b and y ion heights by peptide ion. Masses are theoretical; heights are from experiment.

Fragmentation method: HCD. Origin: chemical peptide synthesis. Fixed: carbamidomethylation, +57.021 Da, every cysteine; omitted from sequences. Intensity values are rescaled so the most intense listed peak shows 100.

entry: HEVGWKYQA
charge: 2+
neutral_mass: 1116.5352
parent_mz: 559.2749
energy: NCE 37
masses: [218.1135, 267.1088, 366.1772, 381.1768, 423.1987, 450.7218, 509.2718, 514.7510, 609.2780, 695.3511, 737.3729, 752.3726, 851.4410, 900.4363, 980.4836]
heights: [15.39, 100.00, 22.60, 7.24, 17.94, 8.13, 18.03, 2.85, 47.71, 4.43, 12.37, 6.24, 8.35, 4.31, 3.49]
ann: ["y2", "b2", "b3", "y3", "b4", "b7^2", "y4", "b8^2", "b5", "y5", "b6", "y6", "y7", "b7", "y8"]

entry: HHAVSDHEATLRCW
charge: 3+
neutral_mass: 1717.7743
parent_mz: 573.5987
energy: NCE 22
masses: [205.0972, 275.1251, 365.1278, 392.6779, 457.1992, 492.7177, 521.2289, 536.7533, 543.2416, 634.3130, 637.7828, 647.2896, 677.8342, 687.3170, 722.8355, 735.3607, 791.3650, 806.3978, 935.4404]
heights: [100.00, 16.39, 2.69, 13.77, 25.20, 12.72, 1.54, 7.20, 3.74, 3.19, 2.46, 6.84, 1.90, 3.45, 33.96, 6.41, 8.93, 13.67, 5.57]
ann: ["y1", "b2", "y2", "b7^2", "b8^2", "b9^2", "y3", "y8^2", "b10^2", "y4", "y10^2", "b6", "b12^2", "y11^2", "y12^2", "y5", "y13^2", "y6", "y7"]

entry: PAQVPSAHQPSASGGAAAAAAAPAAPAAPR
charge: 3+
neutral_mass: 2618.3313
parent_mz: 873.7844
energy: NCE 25
masses: [169.0972, 175.1190, 272.1717, 291.6715, 297.1557, 343.2088, 375.7165, 396.2242, 411.2350, 414.2459, 458.7354, 482.2722, 493.2769, 511.2987, 517.7907, 580.3090, 582.3358, 586.2964, 629.8124, 651.3461, 653.3729, 658.3231, 686.8339, 722.3524, 750.4257, 757.8710, 788.4050, 793.3895, 821.4628, 828.9081, 852.4448, 864.4266, 892.4999, 899.9452, 916.4636, 916.4741, 935.4637, 963.5370, 983.9901, 985.0035, 1019.5087, 1034.5741, 1055.0272, 1100.5483, 1105.6113, 1112.5646, 1162.0988, 1171.5854, 1176.6484, 1258.6174, 1315.6389, 1372.6604, 1443.6975, 1514.7346, 1585.7717, 1703.8823, 1869.9202]
heights: [2.34, 0.30, 3.71, 0.22, 17.85, 1.03, 9.78, 15.83, 1.99, 0.29, 0.41, 0.22, 0.72, 10.83, 0.27, 0.40, 2.94, 0.68, 1.60, 0.93, 2.19, 0.68, 2.59, 12.56, 100.00, 22.68, 1.64, 28.86, 30.00, 31.96, 1.66, 29.54, 26.34, 23.29, 5.62, 5.62, 15.50, 18.44, 0.41, 0.49, 0.66, 11.71, 0.82, 0.75, 5.89, 3.93, 0.68, 1.54, 2.07, 1.14, 0.47, 0.37, 1.17, 0.81, 0.72, 0.33, 0.76]
ann: ["b2", "y1", "y2", "y6^2", "b3", "y3", "y8^2", "b4", "y9^2", "y4", "b9^2", "y11^2", "b5", "y5", "y12^2", "b6", "y6", "b12^2", "b13^2", "b7", "y7", "b14^2", "b15^2", "b16^2", "y8", "b17^2", "b8", "b18^2", "y9", "b19^2", "y21^2", "b20^2", "y10", "b21^2", "b9", "y22^2", "b22^2", "y11", "b23^2", "y23^2", "b24^2", "y12", "b25^2", "b11", "y13", "y26^2", "y27^2", "b12", "y14", "b13", "b14", "b15", "b16", "b17", "b18", "y21", "b22"]